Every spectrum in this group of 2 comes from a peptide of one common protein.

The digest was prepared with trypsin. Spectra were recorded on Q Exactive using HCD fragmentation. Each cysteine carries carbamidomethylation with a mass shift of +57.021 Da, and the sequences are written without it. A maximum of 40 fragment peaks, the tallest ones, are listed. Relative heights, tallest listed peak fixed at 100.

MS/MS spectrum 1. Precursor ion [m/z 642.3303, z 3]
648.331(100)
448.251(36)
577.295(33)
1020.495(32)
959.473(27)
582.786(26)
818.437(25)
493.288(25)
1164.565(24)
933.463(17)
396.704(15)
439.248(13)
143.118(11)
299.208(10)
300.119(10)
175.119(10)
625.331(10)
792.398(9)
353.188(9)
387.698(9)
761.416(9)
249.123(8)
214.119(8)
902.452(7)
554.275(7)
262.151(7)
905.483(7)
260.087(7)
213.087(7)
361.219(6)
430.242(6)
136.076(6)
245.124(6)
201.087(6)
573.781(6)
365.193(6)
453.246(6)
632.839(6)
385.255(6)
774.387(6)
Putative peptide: KGIGHPDSISDGIAESVSR (secure, 99%)
Interpreted peaks:
648.331(100) <y6+>
448.251(36) <y4+>
577.295(33) <y5+>
1020.495(32) <y10+>
959.473(27) <?>
582.786(26) <b12++>
818.437(25) <y8+>
493.288(25) <b5+>
1164.565(24) <b12+>
933.463(17) <y9+>
396.704(15) <b8++>
439.248(13) <?>
143.118(11) <?>
299.208(10) <b3+>
300.119(10) <internal-PDS>
175.119(10) <y1+>
625.331(10) <?>
792.398(9) <b8+>
353.188(9) <b7++>
387.698(9) <b8-H2O++>
761.416(9) <y7+>
249.123(8) <?>
214.119(8) <?>
902.452(7) <?>
554.275(7) <b11++>
262.151(7) <y2+>
905.483(7) <b9+>
260.087(7) <internal-SDG>
213.087(7) <internal-PD>
361.219(6) <y3+>
430.242(6) <y4-H2O+>
136.076(6) <?>
245.124(6) <y2-NH3+>
201.087(6) <internal-AE>
573.781(6) <b12-H2O++>
365.193(6) <internal-GIGH>
453.246(6) <b9++>
632.839(6) <?>
385.255(6) <?>
774.387(6) <b8-H2O+>

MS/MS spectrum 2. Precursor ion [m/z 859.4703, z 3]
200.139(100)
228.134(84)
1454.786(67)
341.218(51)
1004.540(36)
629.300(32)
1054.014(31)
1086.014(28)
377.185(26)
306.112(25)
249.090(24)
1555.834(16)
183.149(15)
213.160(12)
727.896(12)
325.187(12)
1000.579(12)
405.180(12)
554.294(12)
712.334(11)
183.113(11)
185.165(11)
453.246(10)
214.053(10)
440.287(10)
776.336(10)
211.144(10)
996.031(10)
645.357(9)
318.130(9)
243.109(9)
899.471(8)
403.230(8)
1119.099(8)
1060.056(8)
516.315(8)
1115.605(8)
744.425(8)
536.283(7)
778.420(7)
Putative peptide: NIIVEPLNQTPIEDQKVEIVER (secure, 99%)
Interpreted peaks:
200.139(100) <a2+>
228.134(84) <b2+>
1454.786(67) <y12+>
341.218(51) <b3+>
1004.540(36) <y17++>
629.300(32) <?>
1054.014(31) <?>
1086.014(28) <?>
377.185(26) <?>
306.112(25) <?>
249.090(24) <?>
1555.834(16) <y13+>
183.149(15) <internal-PL-CO>
213.160(12) <internal-IV>
727.896(12) <y12++>
325.187(12) <internal-PLN>
1000.579(12) <y8+>
405.180(12) <?>
554.294(12) <internal-PLNQT>
712.334(11) <?>
183.113(11) <?>
185.165(11) <internal-IV-CO>
453.246(10) <internal-PLNQ>
214.053(10) <?>
440.287(10) <b4+>
776.336(10) <?>
211.144(10) <internal-PL>
996.031(10) <y17-NH3++>
645.357(9) <y5+>
318.130(9) <?>
243.109(9) <internal-NQ>
899.471(8) <y15++>
403.230(8) <y3+>
1119.099(8) <?>
1060.056(8) <y18-H2O++>
516.315(8) <y4+>
1115.605(8) <y9+>
744.425(8) <y6+>
536.283(7) <?>
778.420(7) <y13++>

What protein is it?
S-adenosylmethionine synthase (mat, O27429, Methanothermobacter thermautotrophicus).

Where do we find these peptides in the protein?
NIIVEPLNQTPIEDQKVEIVER (3-24), KGIGHPDSISDGIAESVSR (25-43).

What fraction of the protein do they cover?
Covered: 41 of 401 residues = 10%.